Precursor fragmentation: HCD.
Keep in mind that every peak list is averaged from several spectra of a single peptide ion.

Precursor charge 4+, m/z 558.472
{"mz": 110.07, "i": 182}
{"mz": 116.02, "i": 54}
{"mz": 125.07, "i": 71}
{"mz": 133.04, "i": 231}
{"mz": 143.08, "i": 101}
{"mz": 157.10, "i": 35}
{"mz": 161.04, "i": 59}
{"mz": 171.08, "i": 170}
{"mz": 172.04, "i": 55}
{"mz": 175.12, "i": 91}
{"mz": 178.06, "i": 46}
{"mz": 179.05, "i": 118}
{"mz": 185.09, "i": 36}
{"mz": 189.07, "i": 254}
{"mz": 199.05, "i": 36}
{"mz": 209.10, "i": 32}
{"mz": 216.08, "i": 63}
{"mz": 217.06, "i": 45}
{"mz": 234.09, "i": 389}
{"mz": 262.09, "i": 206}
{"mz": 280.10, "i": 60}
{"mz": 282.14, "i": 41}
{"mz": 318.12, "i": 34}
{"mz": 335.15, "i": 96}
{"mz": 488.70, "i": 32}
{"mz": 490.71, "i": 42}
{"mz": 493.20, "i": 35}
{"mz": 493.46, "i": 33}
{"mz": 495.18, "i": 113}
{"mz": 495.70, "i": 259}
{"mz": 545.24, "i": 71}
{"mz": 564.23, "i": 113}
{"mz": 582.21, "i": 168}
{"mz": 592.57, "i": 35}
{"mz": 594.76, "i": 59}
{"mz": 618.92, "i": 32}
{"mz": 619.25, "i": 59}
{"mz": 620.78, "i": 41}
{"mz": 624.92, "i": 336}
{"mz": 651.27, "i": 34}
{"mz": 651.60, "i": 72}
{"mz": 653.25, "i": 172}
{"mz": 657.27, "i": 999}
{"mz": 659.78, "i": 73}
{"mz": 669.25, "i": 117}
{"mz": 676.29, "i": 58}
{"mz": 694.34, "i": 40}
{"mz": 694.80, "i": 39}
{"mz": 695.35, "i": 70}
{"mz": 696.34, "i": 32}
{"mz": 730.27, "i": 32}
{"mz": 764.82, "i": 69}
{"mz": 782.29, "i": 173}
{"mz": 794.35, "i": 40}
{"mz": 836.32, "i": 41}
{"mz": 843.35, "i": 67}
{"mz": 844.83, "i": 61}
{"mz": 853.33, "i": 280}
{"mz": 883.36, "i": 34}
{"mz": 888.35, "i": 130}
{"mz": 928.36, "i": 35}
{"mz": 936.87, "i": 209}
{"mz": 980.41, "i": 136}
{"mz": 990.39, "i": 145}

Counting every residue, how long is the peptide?
Peptide length = 18 residues.

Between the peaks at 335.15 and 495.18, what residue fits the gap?
A difference of 160.03 is observed; it matches cysteine (C) with carbamidomethylation, residue mass 160.03.

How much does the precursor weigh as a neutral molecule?
Evaluating 4 × (m/z − 1.00728) gives 2229.859 Da.

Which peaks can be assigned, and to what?
y1 +R	175.12
y2 +C[Carbamidomethyl]	335.15
y3 +C[Carbamidomethyl]	495.18
y4 +S	582.21
y5 +A	653.25
y6 +E	782.29
y7 +A	853.33
y8 +H	990.39
y8^2	495.70
y9^2 +H	564.23
y10^2 +L	620.78
y12^2 +C[Carbamidomethyl]Q	764.82
y13^2 +C[Carbamidomethyl]	844.83
y14^2 +S	888.35
y14^3	592.57
y15^2 +P	936.87
y15^3	624.92
y16^3 +P	657.27
y16^4	493.20
b2 +C[Carbamidomethyl]T	262.09
y2-NH3	318.12
y11-NH3^2	676.29
y15-NH3^2	928.36
a1	133.04
a2	234.09
PS-CO internal	157.10
PS internal	185.09
HA internal	209.10
PPS internal	282.14
PPSC[Carbamidomethyl]C[Carbamidomethyl]Q internal	730.27
H immonium	110.07
y16^4+i	493.46

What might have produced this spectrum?
C[Carbamidomethyl]TPPSC[Carbamidomethyl]C[Carbamidomethyl]QLHHAEASC[Carbamidomethyl]C[Carbamidomethyl]R
Confidence in the match: 99%